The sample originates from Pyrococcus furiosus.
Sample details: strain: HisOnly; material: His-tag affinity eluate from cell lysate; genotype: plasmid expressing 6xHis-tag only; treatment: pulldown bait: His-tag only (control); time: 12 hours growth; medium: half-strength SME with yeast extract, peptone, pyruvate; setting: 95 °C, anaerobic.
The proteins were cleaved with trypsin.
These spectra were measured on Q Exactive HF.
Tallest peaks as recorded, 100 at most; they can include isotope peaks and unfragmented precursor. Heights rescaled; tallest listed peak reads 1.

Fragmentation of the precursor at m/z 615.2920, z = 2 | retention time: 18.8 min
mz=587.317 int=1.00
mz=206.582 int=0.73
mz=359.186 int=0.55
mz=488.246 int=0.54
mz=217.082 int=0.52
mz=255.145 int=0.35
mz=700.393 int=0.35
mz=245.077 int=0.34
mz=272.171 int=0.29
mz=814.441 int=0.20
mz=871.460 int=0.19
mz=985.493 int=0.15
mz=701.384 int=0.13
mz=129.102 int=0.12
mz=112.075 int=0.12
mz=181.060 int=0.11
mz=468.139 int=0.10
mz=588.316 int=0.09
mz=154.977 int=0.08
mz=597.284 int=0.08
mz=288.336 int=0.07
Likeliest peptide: DENGNIVESPR
Assignment confidence: very high, 99%
Chemical formula: C49H80N16O21
Monoisotopic mass: 1228.5684 Da
Cleavages seen: 7 of 10
Protein's organism: Pyrococcus furiosus
Neutral mass: 1228.569 Da
Stretches of unproven order: D1-E2, E8-S9, P10-R11
What each peak is:
217.08	a2
245.08	b2
255.15	y2-NH3
272.17	y2
488.25	y4
587.32	y5
588.32	y5 iso1
700.39	y6
814.44	y7
871.46	y8
985.49	y9